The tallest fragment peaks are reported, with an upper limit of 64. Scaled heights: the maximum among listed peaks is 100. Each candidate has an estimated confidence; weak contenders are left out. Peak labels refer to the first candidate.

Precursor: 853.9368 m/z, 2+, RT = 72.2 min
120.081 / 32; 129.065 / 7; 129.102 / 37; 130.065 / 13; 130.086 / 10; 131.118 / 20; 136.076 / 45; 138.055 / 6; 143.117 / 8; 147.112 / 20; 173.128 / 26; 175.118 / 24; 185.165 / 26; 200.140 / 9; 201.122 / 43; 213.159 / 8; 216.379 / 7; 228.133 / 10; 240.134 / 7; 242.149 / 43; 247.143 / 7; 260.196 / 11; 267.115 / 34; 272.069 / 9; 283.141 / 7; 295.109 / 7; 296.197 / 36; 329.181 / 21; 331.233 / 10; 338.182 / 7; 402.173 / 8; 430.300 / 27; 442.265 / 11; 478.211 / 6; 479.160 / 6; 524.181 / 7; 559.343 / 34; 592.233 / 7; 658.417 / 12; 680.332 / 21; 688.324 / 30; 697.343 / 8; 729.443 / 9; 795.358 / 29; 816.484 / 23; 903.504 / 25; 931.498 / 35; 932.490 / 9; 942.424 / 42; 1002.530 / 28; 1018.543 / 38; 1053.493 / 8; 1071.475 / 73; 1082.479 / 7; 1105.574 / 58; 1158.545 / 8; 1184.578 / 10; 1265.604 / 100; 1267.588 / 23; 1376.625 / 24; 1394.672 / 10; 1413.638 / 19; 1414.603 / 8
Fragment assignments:
129.102: y1-H2O
130.086: y1-NH3
147.112: y1
173.128: a2
201.122: b2
242.149: LQ internal
260.196: y2
296.197: b3-H2O
329.181: SLQ internal
430.300: y4
442.265: b4
559.343: y5
658.417: y6
688.324: y13-H2O++
697.343: y13++
729.443: y7
816.484: y8
903.504: y9
1018.543: y10
1105.574: y11
1265.604: y12
1376.625: y13-NH3
First choice: LSLQC(cam)SDSSAVEGLLK
Estimated confidence: near certain, 99%
Modified residues: carbamidomethylation on C5
Molecular formula: C71H123N19O27S
Matched intensity: 49%
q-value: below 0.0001
Protein's organism: Nasonia vitripennis
Residues the ladder does not order: L1-S2, G13-L14
Further peaks fit a co-eluting peptide: MYDNIEFDVNEYR, 2+, precursor 854.37. Ions: y1 175.118, b2 295.109, y2 338.182, b4 524.181, y5 680.332, y6 795.358, y7 942.424, y8 1071.475

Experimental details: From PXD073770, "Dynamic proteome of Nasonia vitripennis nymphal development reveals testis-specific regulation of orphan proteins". Sample origin: Nasonia vitripennis. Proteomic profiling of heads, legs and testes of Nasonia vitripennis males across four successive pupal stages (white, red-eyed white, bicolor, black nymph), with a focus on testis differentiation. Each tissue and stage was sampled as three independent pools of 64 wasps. Protease: trypsin. The measurements were made on Q Exactive HF.